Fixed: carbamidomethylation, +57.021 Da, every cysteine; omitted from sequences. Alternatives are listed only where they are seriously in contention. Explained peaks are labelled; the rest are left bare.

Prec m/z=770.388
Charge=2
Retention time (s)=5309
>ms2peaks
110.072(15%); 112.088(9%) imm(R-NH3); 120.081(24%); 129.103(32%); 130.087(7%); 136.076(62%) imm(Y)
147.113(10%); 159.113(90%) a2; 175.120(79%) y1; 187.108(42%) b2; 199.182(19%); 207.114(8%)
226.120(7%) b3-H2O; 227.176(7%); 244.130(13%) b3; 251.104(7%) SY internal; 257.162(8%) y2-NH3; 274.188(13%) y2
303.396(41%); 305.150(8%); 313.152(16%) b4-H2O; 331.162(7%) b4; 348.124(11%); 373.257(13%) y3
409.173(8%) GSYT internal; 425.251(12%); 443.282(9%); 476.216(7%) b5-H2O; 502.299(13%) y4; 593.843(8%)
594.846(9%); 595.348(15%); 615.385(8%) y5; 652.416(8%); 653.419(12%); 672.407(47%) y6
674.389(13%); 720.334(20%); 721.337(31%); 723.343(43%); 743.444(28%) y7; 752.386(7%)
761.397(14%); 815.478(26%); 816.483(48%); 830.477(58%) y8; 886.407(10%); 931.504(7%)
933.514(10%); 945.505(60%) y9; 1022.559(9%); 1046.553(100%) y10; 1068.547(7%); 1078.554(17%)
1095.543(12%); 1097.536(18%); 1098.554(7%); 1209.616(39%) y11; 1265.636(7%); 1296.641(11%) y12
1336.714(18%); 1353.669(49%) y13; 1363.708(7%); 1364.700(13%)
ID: SVGSYTDSAGLEVVR, 99%
Mods: none
Chemical formula: C65H106N18O25
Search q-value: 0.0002
Organism: Drosophila melanogaster
Precursor neutral mass: 1538.761 Da
Order not shown by the fragments: S1-V2

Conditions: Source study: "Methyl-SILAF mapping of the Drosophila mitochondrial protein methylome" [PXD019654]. The specimen is from Drosophila melanogaster. The digest was prepared with trypsin. Peptides were fragmented with HCD.